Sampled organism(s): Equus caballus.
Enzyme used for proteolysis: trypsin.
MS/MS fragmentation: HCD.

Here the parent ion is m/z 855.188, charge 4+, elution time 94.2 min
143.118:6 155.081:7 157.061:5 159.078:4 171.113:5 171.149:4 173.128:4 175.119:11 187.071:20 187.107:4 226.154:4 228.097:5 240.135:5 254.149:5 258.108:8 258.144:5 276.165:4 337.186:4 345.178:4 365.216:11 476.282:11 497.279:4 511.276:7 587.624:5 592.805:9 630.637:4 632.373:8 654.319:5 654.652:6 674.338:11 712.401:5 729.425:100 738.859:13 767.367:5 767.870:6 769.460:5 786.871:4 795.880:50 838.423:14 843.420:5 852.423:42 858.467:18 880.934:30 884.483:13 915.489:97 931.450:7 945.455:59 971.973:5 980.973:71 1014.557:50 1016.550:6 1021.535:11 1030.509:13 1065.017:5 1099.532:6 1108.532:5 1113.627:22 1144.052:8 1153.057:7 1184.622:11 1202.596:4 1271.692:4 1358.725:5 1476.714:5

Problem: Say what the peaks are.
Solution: 175.119 -> y1 +R; 276.165 -> y2 +T; 476.282 -> y4 +TV; 632.373 -> y6 +GV; 729.425 -> y7 +P; 365.216 -> y7^2; 858.467 -> y8 +E; 915.489 -> y9 +G; 1014.557 -> y10 +V; 1113.627 -> y11 +V; 1271.692 -> y13 +SA; 1358.725 -> y14 +S; 769.460 -> b7; 884.483 -> b8 +D; 1021.535 -> b9 +H; 511.276 -> b9^2; 592.805 -> b10^2 +Y; 674.338 -> b11^2 +Y; 1476.714 -> b12 +E; 738.859 -> b12^2; 767.367 -> b13^2 +G; 795.880 -> b14^2 +G; 852.423 -> b15^2 +I; 880.934 -> b16^2 +G; 587.624 -> b16^3; 945.455 -> b17^2 +E; 630.637 -> b17^3; 980.973 -> b18^2 +A; 654.319 -> b18^3; 1030.509 -> b19^2 +V; 1153.057 -> b22^2 +SSA; 1202.596 -> b23^2 +V; 712.401 -> y7-NH3; 786.871 -> b14-H2O^2; 843.420 -> b15-H2O^2; 971.973 -> b18-H2O^2; 1065.017 -> b20-H2O^2; 1108.532 -> b21-H2O^2; 1144.052 -> b22-H2O^2; 143.118 -> int GI-CO; 155.081 -> int PG; 159.078 -> int SA; 171.113 -> int GI; 187.071 -> int EG; 187.107 -> int VS; 240.135 -> int AVS-H2O; 254.149 -> int PGV; 258.108 -> int GEA; 258.144 -> int AVS; 345.178 -> int AVSS; 654.652 -> b18^3 M+1; 767.870 -> b13^2 M+1

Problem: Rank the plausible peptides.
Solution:
#1 GRILTVEDHYYEGGIGEAVSSAVVGEPGVTVTR, probability 99%

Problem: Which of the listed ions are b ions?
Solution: b7, b8, b9, b10, b11, b12, b13, b14, b15, b16, b17, b18, b19, b22 and b23.

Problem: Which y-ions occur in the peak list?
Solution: y1, y2, y4, y6, y7, y8, y9, y10, y11, y13 and y14.

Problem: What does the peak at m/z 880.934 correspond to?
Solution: Ion: b16^2. m/z: 880.934. Corresponds to the first 16 residues (GRILTVEDHYYEGGIG), charge 2+.